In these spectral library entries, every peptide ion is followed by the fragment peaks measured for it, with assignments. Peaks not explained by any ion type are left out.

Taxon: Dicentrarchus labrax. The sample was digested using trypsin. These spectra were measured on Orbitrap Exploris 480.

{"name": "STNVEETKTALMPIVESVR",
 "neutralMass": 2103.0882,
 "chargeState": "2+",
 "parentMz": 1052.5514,
 "peaks": {"171.077": [4, "b2-H2O"], "175.119": [16, "y1"], "186.123": [8, "NV-CO internal"], "189.087": [5, "b2"], "214.118": [7, "NV internal"], "230.150": [9, "TK internal"], "275.135": [4, "a3"], "285.119": [10, "b3-H2O"], "303.130": [29, "b3"], "343.162": [5, "NVE internal"], "360.142": [3, "EET internal"], "361.220": [15, "y3"], "374.203": [16, "a4"], "402.198": [25, "b4"], "472.202": [4, "NVEE internal"], "490.262": [10, "y4"], "503.246": [4, "a5"], "513.228": [6, "b5-H2O"], "514.215": [6, "b5-NH3"], "531.240": [14, "b5"], "589.332": [9, "y5"], "632.287": [4, "a6"], "642.271": [6, "b6-H2O"], "643.262": [5, "b6-NH3"], "660.284": [12, "b6"], "722.913": [5, "y13^2+"], "743.320": [9, "b7-H2O"], "761.332": [11, "b7"], "799.467": [82, "y7"], "851.959": [6, "y15^2+"], "889.426": [5, "b8"], "901.489": [5, "y16^2+"], "930.508": [48, "y8"], "958.513": [7, "y17^2+"], "972.464": [7, "b9-H2O"], "990.474": [19, "b9"], "1044.039": [25, "precursor-NH3^2+"], "1061.510": [11, "b10"], "1114.629": [52, "y10"], "1174.595": [11, "b11"], "1197.669": [4, "y11-H2O"], "1215.677": [100, "y11"], "1287.622": [3, "b12-H2O"], "1305.635": [11, "b12"], "1343.773": [38, "y12"], "1444.821": [40, "y13"], "1573.864": [25, "y14"], "1685.885": [4, "y15-NH3"], "1702.915": [25, "y15"]}}
Assignment confidence: confident, 99%

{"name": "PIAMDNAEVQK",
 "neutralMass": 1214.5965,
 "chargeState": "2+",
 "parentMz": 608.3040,
 "peaks": {"129.102": [14, "y1-H2O"], "130.086": [4, "y1-NH3"], "147.113": [8, "y1"], "157.133": [2, "IA-CO internal"], "183.149": [100, "a2"], "185.128": [2, "IA internal"], "186.088": [1, "NA internal"], "211.144": [31, "b2"], "228.134": [3, "VQ internal"], "257.161": [5, "y2-H2O"], "258.144": [8, "y2-NH3"], "275.172": [8, "y2"], "282.181": [17, "b3"], "315.129": [2, "NAE internal"], "374.240": [9, "y3"], "430.156": [2, "DNAE internal"], "432.152": [2, "AMDN internal"], "503.282": [5, "y4"], "528.251": [3, "b5"], "574.320": [4, "y5"], "642.291": [1, "b6"], "688.364": [8, "y6"], "696.305": [2, "b7-NH3"], "713.323": [3, "b7"], "803.390": [13, "y7"], "825.344": [2, "b8-NH3"], "842.368": [5, "b8"], "934.430": [16, "y8"], "941.446": [1, "b9"], "987.461": [1, "y9-H2O"], "988.445": [4, "y9-NH3"], "1005.467": [61, "y9"], "1118.550": [12, "y10"]}}
Assignment confidence: confident, 99%